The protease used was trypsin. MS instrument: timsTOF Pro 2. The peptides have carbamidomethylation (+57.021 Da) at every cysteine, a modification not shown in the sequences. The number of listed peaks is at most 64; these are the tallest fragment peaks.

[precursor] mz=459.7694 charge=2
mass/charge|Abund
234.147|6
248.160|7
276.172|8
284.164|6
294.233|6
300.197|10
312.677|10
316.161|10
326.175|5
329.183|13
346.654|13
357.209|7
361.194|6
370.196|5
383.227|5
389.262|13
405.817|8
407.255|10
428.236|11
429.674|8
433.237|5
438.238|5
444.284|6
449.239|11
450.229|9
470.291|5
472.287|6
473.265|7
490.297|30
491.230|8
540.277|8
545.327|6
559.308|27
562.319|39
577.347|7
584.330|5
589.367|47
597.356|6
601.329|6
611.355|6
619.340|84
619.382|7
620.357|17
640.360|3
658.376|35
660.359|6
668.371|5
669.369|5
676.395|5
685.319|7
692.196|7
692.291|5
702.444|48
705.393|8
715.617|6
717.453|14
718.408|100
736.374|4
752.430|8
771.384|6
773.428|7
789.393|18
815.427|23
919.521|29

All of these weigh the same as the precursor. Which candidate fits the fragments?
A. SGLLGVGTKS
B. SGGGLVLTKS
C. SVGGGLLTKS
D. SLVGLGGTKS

D, peptide SLVGLGGTKS.

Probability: 0.99
Matched peaks: {"y2": 234.147, "b3": 300.197, "int LGGT": 329.183, "b4": 357.209, "y5": 449.239, "b5": 470.291, "y6": 562.319, "b7": 584.330, "y7-H2O": 601.329, "y7": 619.340, "y8": 718.408}